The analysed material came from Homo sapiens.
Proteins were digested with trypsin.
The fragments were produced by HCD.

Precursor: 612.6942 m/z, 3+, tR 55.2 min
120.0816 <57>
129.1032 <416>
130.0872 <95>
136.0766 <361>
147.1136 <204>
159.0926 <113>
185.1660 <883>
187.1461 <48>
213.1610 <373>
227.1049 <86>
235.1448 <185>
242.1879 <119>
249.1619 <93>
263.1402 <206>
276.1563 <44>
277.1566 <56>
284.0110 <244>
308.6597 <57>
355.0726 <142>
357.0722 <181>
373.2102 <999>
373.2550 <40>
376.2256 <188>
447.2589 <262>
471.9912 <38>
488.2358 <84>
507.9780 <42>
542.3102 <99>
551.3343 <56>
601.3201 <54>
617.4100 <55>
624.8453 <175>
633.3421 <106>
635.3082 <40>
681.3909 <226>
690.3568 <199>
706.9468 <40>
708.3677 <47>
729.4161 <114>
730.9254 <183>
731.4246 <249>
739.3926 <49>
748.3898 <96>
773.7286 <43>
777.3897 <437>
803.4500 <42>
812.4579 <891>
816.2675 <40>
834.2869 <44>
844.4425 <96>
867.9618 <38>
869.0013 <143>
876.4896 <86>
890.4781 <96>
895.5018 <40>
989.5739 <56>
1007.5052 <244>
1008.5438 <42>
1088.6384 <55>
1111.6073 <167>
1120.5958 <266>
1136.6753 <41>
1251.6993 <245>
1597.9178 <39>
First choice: VLYVLKLYDKIDPEK (confidence 0.99)
Share of listed intensity explained: 67%
Backbone bonds with an ion: 14 of 14
Protein: Acyl carrier protein, mitochondrial (NDUFAB1, O14561)
Protein positions: 83-97
Measured neutral mass: 1835.061 Da
Fragment ions: 129.1032: y1-H2O; 130.0872: y1-NH3; 136.0766: imm(Y); 147.1136: y1; 185.1660: a2; 213.1610: b2; 227.1049: int PE; 235.1448: int YV-CO; 242.1879: int LK; 249.1619: int LY-CO; 263.1402: int YV; 276.1563: y2; 277.1566: int LY; 373.2102: y3; 376.2256: b3; 488.2358: y4; 601.3201: y5; 624.8453: y10 2+; 681.3909: y11 2+; 729.4161: y6; 730.9254: y12 2+; 731.4246: y12 2+ isotope; 803.4500: y13-H2O 2+; 812.4579: y13 2+; 844.4425: y7; 869.0013: y14 2+; 1007.5052: y8; 1120.5958: y9